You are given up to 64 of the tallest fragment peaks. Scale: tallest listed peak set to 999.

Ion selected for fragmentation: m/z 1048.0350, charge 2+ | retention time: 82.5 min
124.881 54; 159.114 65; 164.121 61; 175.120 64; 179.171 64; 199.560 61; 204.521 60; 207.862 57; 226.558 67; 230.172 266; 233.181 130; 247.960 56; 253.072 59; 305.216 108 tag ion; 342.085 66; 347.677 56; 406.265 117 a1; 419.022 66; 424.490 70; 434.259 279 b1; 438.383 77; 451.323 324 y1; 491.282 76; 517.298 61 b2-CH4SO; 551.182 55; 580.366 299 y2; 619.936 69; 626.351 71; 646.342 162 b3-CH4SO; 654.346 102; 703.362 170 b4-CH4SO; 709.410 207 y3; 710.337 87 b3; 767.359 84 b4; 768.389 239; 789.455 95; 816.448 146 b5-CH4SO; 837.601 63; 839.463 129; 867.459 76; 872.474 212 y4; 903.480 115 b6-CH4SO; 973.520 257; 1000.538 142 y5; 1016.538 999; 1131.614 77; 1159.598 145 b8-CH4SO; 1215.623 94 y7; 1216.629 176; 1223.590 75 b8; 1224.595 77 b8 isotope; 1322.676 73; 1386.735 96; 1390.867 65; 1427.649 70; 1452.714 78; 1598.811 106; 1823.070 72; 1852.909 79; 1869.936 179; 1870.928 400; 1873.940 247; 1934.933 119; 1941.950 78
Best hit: (tmtpro)-EM(ox)EGLSQQYEEK(tmtpro) [very high]
Modifications: a TMTpro tag on the N-terminus, oxidation on M2 and a TMTpro tag on K12
Chemical formula: C77[13C]14H145N17[15N]4O32S
Error: +5.6 ppm
Matched intensity: 34%
Cleavages seen: 9 of 11
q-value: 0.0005
Observed mass: 2094.055 Da
Residues the ladder does not order: M2-E3, S6-Q7

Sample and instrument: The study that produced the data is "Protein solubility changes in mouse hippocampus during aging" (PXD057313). Sample: Mus musculus. Cleaved with trypsin. Instrument = Orbitrap Exploris 480; fragmentation = HCD.